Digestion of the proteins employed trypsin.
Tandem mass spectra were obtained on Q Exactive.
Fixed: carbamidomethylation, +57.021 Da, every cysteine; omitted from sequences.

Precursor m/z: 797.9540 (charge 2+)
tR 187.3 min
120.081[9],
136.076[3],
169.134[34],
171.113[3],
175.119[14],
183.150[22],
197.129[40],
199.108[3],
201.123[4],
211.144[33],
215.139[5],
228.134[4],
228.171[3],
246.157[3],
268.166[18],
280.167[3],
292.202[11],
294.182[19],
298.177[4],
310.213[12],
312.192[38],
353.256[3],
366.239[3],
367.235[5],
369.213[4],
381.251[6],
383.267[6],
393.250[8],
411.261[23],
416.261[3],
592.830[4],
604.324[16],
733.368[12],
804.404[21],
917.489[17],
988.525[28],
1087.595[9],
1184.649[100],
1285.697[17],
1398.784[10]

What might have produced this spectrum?
VPLTPVALAEGMAVAR (prob. 0.99)

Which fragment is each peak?
m/z 175.119: y1
m/z 246.157: y2
m/z 416.261: y4
m/z 604.324: y6
m/z 733.368: y7
m/z 804.404: y8
m/z 917.489: y9
m/z 988.525: y10
m/z 1087.595: y11
m/z 1184.649: y12
m/z 592.830: y12(2+)
m/z 1285.697: y13
m/z 1398.784: y14
m/z 197.129: b2
m/z 310.213: b3
m/z 411.261: b4
m/z 292.202: b3-H2O
m/z 393.250: b4-H2O
m/z 169.134: a2
m/z 383.267: a4
m/z 171.113: int. VA
m/z 183.150: int. PL-CO
m/z 199.108: int. TP
m/z 211.144: int. PL
m/z 215.139: int. LT
m/z 268.166: int. PVA
m/z 280.167: int. TPV-H2O
m/z 294.182: int. PLT-H2O
m/z 298.177: int. TPV
m/z 312.192: int. PLT
m/z 369.213: int. TPVA
m/z 381.251: int. PVAL

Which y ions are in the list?
y1, y2, y4, y6, y7, y8, y9, y10, y11, y12, y13 and y14.